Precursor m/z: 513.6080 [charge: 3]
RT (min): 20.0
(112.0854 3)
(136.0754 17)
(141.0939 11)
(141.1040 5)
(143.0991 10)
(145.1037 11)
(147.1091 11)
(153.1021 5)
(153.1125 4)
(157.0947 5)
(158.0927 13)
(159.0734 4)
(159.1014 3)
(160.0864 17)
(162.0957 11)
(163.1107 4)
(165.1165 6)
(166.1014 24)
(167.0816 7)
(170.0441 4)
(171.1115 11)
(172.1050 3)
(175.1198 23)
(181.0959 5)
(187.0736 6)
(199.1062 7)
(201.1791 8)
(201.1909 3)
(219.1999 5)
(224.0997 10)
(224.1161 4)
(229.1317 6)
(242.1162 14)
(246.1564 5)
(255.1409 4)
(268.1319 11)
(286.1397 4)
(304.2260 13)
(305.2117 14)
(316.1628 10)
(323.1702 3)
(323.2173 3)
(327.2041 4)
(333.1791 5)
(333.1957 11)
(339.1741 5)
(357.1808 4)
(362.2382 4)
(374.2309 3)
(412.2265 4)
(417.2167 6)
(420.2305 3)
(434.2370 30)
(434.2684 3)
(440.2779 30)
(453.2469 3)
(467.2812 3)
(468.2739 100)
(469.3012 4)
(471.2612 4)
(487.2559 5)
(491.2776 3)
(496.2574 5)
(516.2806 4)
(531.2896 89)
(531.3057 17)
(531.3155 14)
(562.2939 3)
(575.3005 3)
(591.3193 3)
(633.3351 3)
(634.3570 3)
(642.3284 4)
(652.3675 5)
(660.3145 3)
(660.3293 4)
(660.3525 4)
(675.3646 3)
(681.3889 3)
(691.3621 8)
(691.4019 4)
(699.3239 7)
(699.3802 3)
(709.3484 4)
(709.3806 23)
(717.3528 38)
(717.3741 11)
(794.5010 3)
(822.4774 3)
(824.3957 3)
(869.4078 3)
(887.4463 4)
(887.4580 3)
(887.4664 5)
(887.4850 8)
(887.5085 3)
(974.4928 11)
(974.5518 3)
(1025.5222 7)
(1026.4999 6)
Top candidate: [iTRAQ8plex]-YPSGLGEPTSAR, probability 0.99
Mods: an iTRAQ 8-plex tag on the N-terminus
Elemental formula: C60[13C]7H107N18[15N]O22
Calculated monoisotopic mass: 1537.8043 Da
Precursor mass error: -1.4 ppm
Bonds covered: 10 of 11
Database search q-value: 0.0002
Taxon: Felis catus
Measured neutral mass: 1537.802 Da
Marked peaks: b1 468.2739; y5 531.2896; y7 717.3528; y4 434.2370; a1 440.2779; b4 709.3806; y1 175.1198; Imm-Y 136.0754; whole tag 305.2117; internal-PSG 242.1162; y1-NH3 158.0927; internal-PTS-H2O 268.1319; y10 974.4928; internal-GL 171.1115; y3-NH3 316.1628; b4-H2O 691.3621; internal-PT 199.1062; internal-GE 187.0736; y2-NH3 229.1317; y4-NH3 417.2167; y2 246.1564; b3 652.3675; internal-PT-H2O 181.0959; internal-PTS 286.1397; y6-H2O 642.3284; y6 660.3293; b3-H2O 634.3570; b5 822.4774; y9 887.4580; a4 681.3889

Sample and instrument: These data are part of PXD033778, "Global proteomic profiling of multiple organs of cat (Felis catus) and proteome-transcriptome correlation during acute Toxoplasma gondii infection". Derived from Felis catus. Recorded for this sample: time: 7 days post-infection. Protease: trypsin. MS instrument: TripleTOF 5600.